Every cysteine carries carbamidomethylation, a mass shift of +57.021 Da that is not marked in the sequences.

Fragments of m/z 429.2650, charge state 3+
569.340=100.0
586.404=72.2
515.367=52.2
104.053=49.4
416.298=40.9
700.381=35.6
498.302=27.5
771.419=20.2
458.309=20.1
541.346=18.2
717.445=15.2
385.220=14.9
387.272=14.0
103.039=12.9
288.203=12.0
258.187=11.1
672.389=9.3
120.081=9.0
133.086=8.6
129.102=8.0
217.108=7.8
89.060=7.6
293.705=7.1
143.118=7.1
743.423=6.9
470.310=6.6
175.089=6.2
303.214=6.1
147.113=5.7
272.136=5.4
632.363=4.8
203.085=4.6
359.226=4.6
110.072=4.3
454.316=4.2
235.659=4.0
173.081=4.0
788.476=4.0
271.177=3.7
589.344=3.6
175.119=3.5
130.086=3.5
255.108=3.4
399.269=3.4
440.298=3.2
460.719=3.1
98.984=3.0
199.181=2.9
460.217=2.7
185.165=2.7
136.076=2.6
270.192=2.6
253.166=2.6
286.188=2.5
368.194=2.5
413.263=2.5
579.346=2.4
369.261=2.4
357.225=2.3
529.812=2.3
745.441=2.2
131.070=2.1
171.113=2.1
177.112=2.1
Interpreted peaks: [(147.113, "y1"), (303.214, "y2"), (416.298, "y3"), (515.367, "y4"), (258.187, "y4^2+"), (586.404, "y5"), (293.705, "y5^2+"), (717.445, "y6"), (359.226, "y6^2+"), (788.476, "y7"), (272.136, "b2"), (385.220, "b3"), (498.302, "b4"), (569.340, "b5"), (700.381, "b6"), (771.419, "b7"), (129.102, "y1-H2O"), (130.086, "y1-NH3"), (286.188, "y2-NH3"), (399.269, "y3-NH3"), (255.108, "b2-NH3"), (368.194, "b3-NH3"), (357.225, "a3"), (470.310, "a4"), (541.346, "a5"), (672.389, "a6"), (743.423, "a7"), (143.118, "internal AV-CO"), (171.113, "internal AV"), (175.089, "internal AM-CO"), (203.085, "internal AM"), (270.192, "internal RL"), (369.261, "internal VIR"), (440.298, "internal AVIR"), (454.316, "internal RLLA"), (104.053, "imm(M)")]
Candidate sequences:
  DRLLAMAVIRK: confident
Modifications: none; Calculated monoisotopic mass: 1284.7700 Da; Matched intensity: 79%; Backbone bonds with an ion: 9 of 10; Source protein: THAP domain-containing protein 11 (THAP11, Q96EK4); Residues: 300-310; Taxon: Homo sapiens

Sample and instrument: This one is from Homo sapiens. The sample: strain: U2OS; treatment: hydroxyurea; time: 24 h; extract: His10-SUMO-2 conjugate purification (denaturing). The digestion used trypsin. Fragment ions were generated by HCD.